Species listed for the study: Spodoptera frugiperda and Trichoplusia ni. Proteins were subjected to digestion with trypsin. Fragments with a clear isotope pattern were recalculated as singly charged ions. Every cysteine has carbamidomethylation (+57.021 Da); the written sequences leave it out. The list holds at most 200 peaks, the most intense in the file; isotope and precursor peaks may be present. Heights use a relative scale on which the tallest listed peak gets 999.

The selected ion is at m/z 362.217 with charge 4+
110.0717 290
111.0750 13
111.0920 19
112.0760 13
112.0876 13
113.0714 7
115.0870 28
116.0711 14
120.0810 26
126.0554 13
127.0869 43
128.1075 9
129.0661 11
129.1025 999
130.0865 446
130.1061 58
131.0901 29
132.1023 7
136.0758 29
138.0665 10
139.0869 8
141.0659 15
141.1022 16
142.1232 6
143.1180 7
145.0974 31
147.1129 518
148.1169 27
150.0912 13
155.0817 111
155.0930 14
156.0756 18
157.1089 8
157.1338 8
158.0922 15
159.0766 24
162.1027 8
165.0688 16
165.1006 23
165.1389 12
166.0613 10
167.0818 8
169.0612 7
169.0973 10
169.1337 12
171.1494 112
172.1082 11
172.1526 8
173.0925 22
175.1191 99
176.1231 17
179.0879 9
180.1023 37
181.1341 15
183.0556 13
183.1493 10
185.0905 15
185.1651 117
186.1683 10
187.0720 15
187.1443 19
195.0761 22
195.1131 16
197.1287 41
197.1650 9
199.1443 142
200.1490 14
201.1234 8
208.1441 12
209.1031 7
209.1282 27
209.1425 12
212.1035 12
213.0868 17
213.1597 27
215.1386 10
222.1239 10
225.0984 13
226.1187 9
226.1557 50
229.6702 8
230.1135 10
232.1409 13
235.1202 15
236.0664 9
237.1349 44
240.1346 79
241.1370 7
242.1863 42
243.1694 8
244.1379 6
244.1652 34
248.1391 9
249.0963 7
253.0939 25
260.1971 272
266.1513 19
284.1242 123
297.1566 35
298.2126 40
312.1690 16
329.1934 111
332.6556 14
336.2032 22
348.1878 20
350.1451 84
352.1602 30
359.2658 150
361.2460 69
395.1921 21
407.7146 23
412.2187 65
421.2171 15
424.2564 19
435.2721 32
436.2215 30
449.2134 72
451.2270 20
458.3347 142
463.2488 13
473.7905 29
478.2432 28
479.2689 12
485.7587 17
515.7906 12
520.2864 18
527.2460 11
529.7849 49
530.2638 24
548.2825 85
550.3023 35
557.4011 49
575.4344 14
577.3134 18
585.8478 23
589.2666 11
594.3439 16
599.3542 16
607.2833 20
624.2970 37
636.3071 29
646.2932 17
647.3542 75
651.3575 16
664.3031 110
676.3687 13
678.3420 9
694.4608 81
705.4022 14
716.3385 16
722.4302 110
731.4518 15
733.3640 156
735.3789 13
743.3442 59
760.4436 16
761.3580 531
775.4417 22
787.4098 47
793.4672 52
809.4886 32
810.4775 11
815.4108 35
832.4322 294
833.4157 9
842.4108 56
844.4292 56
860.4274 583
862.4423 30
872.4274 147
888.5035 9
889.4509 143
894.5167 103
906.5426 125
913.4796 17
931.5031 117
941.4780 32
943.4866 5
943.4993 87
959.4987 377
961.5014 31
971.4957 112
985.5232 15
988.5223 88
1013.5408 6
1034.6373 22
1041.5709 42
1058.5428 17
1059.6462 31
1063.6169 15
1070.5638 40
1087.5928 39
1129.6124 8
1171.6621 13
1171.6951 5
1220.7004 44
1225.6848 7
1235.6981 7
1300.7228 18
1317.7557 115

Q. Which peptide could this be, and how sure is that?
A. KPGEKPDHVVVIK
How sure: near certain
Lower-ranked matches: -

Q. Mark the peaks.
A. 147.1129 [y1 +K], 260.1971 [y2 +I], 359.2658 [y3 +V], 458.3347 [y4 +V], 229.6702 [y4 2+], 557.4011 [y5 +V], 694.4608 [y6 +H], 809.4886 [y7 +D], 906.5426 [y8 +P], 1034.6373 [y9 +K], 1220.7004 [y11 +GE], 1317.7557 [y12 +P], 226.1557 [b2 +KP], 412.2187 [b4 +GE], 889.4509 [b8], 297.1566 [b8 3+], 988.5223 [b9 +V], 1087.5928 [b10 +V], 129.1025 [y1-H2O], 130.0865 [y1-NH3], 242.1863 [y2-H2O], 243.1694 [y2-NH3], 1300.7228 [y12-NH3], 208.1441 [b2-H2O], 209.1282 [b2-NH3], 266.1513 [b3-NH3], 395.1921 [b4-NH3], 872.4274 [b8-NH3], 436.2215 [b8-H2O 2+], 971.4957 [b9-NH3], 485.7587 [b9-H2O 2+], 1070.5638 [b10-NH3], 284.1242 [int(PGE)], 298.2126 [int(VVV)], 336.2032 [int(HVV)], 350.1451 [int(PDH)], 352.1602 [int(DHV)], 435.2721 [int(HVVV)], 449.2134 [int(PDHV)], 451.2270 [int(DHVV)], 478.2432 [int(KPDH)], 548.2825 [int(PDHVV)], 624.2970 [int(PGEKPD)], 647.3542 [int(PDHVVV)], 110.0717 [H immonium], 111.0750 [H immonium isotope], 130.1061 [y1-H2O isotope], 131.0901 [y1-NH3 isotope], 148.1169 [y1 isotope]

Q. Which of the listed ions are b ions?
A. b2, b4, b8, b9 and b10.